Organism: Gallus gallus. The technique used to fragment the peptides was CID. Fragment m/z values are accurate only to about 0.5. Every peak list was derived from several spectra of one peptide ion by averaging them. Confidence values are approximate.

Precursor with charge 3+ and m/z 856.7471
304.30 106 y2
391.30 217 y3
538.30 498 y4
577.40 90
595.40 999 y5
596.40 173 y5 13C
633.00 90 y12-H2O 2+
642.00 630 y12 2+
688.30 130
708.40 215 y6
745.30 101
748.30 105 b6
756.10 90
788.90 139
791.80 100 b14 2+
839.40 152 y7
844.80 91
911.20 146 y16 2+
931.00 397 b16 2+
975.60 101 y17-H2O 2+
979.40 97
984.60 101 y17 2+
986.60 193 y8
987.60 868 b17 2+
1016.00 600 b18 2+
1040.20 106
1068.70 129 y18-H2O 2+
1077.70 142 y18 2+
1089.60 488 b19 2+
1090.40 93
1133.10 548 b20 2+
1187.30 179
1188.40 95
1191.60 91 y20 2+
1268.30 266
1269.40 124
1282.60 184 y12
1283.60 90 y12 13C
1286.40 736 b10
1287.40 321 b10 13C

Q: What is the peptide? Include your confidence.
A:
- SVVEWFYEFVPGAAFMLGFSER (0.99)

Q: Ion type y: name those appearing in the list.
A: y2, y3, y4, y5, y6, y7, y8, y12, y16, y17, y18 and y20.

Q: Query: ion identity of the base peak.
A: m/z 595.40 is identified as y5, representing the last 5 residues (GFSER), charge 1+.

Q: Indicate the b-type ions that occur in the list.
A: b6, b10, b14, b16, b17, b18, b19 and b20.